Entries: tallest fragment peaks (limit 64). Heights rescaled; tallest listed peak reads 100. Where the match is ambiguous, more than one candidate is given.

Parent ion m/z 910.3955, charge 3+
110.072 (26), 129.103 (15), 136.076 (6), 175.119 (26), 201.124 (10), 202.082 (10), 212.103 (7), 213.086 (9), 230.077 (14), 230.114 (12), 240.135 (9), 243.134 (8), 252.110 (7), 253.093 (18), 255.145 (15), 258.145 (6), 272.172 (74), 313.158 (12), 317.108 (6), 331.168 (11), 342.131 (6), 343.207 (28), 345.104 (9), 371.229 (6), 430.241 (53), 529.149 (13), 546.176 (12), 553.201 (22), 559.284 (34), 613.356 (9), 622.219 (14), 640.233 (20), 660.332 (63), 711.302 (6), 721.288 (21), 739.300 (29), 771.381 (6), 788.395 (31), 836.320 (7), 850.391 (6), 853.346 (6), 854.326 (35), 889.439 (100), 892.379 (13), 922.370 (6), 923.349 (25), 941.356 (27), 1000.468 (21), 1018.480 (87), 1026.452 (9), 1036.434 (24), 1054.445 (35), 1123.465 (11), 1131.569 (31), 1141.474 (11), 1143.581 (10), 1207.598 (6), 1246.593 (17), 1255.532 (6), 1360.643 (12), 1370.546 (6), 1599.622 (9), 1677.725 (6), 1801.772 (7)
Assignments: {"175.119": "y1", "272.172": "y2", "343.207": "y3", "430.241": "y4", "559.284": "y5", "660.332": "y6", "788.395": "y7", "889.439": "y8", "1018.480": "y9", "1131.569": "y10", "1246.593": "y11", "1360.643": "y12", "252.110": "b2", "853.346": "b8", "255.145": "y2-NH3", "1000.468": "y9-H2O", "622.219": "b6-NH3", "721.288": "b7-NH3", "836.320": "b8-NH3", "922.370": "b9-H2O", "923.349": "b9-NH3", "1036.434": "b10-NH3", "1123.465": "b11-NH3", "1141.474": "b21-H2O^2+", "201.124": "int. SL", "202.082": "int. SN", "212.103": "int. TQ-H2O", "230.077": "int. ND", "230.114": "int. TQ", "243.134": "int. LE", "317.108": "int. SND", "345.104": "int. DND", "110.072": "immonium H"}
ID: HNGNESVDSLSNDNDLETQTESAPR
Assignment confidence: 0.85
PTMs: none
Chemical formula: C107H169N35O49
Precursor error: -5.9 ppm
Bonds covered: 14 of 24
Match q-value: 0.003
Order not fixed by the main ion series: H1-N2, G3-D8, S9-D13

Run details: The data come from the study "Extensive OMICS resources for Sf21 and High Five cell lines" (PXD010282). The study covers Spodoptera frugiperda and Trichoplusia ni. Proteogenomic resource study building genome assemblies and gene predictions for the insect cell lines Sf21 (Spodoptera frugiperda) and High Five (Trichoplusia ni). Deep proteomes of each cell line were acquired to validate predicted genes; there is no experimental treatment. The sample: strain: Sf21; material: cells; extract: tryptic peptides, high pH reversed-phase prefractionated; method: MaxQuant Andromeda peak list, HCD FTMS. Enzyme: trypsin. Charge deconvolution was applied to those fragments whose charge was readable.